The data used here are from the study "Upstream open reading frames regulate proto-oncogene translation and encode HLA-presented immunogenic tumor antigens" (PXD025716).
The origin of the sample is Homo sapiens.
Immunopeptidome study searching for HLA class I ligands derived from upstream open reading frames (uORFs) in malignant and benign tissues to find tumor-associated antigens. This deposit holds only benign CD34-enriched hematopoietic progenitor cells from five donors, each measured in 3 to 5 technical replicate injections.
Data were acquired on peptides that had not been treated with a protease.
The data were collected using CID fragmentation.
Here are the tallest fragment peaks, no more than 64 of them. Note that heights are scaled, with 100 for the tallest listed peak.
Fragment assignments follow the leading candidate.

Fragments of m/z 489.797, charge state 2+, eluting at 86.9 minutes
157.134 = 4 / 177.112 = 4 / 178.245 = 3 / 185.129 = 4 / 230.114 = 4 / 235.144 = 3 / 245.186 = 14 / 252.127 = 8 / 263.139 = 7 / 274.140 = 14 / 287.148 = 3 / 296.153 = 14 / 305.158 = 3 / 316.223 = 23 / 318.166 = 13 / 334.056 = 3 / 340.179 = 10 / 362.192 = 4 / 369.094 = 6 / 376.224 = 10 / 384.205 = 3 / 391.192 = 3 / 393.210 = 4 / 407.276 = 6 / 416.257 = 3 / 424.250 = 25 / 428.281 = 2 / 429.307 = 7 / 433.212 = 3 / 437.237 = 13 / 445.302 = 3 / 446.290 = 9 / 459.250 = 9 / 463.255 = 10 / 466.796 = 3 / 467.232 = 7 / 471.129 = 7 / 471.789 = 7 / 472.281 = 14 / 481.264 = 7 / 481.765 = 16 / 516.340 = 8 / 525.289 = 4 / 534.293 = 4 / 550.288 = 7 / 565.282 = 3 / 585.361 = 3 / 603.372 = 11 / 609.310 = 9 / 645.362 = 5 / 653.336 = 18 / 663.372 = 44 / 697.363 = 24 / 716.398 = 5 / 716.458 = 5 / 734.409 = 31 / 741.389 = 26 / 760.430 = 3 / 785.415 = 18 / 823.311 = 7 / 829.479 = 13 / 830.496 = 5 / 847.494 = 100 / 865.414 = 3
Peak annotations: 157.134 LA-CO internal; 185.129 LA internal; 235.144 a2+; 245.186 y2+; 263.139 b2+; 316.223 y3+; 376.224 b3+; 429.307 y4+; 463.255 b4+; 516.340 y5+; 550.288 b5+; 585.361 y6-H2O+; 603.372 y6+; 645.362 b6-H2O+; 663.372 b6+; 716.398 b7-H2O+; 716.458 y7+; 734.409 b7+; 829.479 b8-H2O+; 847.494 b8+
Top hit: VYISSLALL (near certain, 99%)
Formula: C47H79N9O13